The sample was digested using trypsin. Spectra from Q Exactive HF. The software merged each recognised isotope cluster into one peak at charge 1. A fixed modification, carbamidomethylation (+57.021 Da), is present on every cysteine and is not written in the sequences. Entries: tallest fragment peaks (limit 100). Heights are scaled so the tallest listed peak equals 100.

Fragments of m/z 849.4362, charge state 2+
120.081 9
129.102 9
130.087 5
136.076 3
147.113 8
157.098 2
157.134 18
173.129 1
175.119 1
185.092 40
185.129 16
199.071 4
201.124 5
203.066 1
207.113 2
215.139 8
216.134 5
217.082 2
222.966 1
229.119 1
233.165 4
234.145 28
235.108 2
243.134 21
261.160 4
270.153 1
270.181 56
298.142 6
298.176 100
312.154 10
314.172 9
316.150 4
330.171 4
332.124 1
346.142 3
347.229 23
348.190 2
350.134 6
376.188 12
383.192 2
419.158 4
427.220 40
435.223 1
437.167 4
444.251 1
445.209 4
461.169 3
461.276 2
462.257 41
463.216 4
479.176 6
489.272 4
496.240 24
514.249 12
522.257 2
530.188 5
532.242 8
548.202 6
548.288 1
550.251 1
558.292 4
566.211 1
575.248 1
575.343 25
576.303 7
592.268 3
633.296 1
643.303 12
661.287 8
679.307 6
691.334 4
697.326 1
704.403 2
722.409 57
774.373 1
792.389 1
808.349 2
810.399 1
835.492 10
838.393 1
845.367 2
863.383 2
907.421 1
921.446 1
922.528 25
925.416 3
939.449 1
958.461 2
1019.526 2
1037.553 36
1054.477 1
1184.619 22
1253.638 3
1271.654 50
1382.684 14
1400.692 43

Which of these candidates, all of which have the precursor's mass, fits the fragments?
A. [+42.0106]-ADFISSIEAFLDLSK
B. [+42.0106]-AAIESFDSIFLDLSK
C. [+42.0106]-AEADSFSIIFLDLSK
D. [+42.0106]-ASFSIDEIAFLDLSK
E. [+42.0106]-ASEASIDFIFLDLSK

(B)
Compare the matched b and y ions: 6 for A, 17 for B, 8 for C, 6 for D and 8 for E.

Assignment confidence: 0.99
Identified fragments: 147.113 (y1 +K); 234.145 (y2 +S); 347.229 (y3 +L); 462.257 (y4 +D); 575.343 (y5 +L); 722.409 (y6 +F); 835.492 (y7 +I); 922.528 (y8 +S); 1037.553 (y9 +D); 1184.619 (y10 +F); 1271.654 (y11 +S); 1400.692 (y12 +E); 185.092 (b2 +[+42.0106]-AA); 298.176 (b3 +I); 427.220 (b4 +E); 514.249 (b5 +S); 863.383 (b8 +FDS); 129.102 (y1-18); 130.087 (y1-17); 216.134 (y2-18); 704.403 (y6-18); 1253.638 (y11-18); 1382.684 (y12-18); 496.240 (b5-18); 643.303 (b6-18); 845.367 (b8-18); 958.461 (b9-18); 157.098 (a2); 270.181 (a3); 157.134 (internal AI-28); 173.129 (internal SI-28); 185.129 (internal AI); 199.071 (internal ES-18); 201.124 (internal SI); 203.066 (internal DS); 207.113 (internal SF-28); 215.139 (internal IE-28); 217.082 (internal ES); 229.119 (internal LD); 233.165 (internal IF-28); 235.108 (internal SF); 243.134 (internal IE); 261.160 (internal IF); 298.142 (internal DSI-18); 314.172 (internal AIE); 316.150 (internal DSI); 332.124 (internal SFD-18); 348.190 (internal SIF); 350.134 (internal SFD); 376.188 (internal FLD); 437.167 (internal SFDS); 461.276 (internal SIFL); 463.216 (internal FDSI); 479.176 (internal ESFD); 489.272 (internal IFLD); 120.081 (imm. F)